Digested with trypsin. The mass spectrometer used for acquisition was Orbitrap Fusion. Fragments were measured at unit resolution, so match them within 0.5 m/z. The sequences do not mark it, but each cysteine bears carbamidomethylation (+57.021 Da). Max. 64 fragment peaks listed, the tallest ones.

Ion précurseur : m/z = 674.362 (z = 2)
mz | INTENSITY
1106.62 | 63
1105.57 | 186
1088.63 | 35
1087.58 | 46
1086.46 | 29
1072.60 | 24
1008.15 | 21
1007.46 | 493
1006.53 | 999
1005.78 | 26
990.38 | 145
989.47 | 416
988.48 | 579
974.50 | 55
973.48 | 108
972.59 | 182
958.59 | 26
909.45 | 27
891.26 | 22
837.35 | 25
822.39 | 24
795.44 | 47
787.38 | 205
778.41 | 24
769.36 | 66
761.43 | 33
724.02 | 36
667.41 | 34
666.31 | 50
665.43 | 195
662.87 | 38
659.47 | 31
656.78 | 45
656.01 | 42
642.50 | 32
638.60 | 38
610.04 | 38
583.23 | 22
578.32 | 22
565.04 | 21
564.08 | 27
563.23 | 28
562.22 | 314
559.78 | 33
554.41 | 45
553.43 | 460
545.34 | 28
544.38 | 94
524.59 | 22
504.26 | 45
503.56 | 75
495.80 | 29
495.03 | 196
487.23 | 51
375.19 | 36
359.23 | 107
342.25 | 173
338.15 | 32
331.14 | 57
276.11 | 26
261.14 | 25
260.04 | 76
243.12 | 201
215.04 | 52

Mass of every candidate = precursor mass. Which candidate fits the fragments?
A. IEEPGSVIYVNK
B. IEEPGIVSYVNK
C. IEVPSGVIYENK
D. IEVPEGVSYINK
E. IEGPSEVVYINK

Final answer: C, IEVPSGVIYENK. The b and y ion matches total 7 for A, 8 for B, 14 for C, 11 for D and 7 for E.

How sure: secure
Annotated peaks: 243.12 = b2; 261.14 = y2; 342.25 = b3; 495.03 = y9-H2O^2; 544.38 = y10-H2O^2; 553.43 = y10^2 or y4; 583.23 = b6; 665.43 = precursor-H2O^2; 795.44 = b8; 822.39 = y7; 909.45 = y8; 958.59 = b9; 988.48 = y9-H2O; 989.47 = y9-H2O+i; 1006.53 = y9; 1007.46 = y9+i; 1105.57 = y10; 1106.62 = y10+i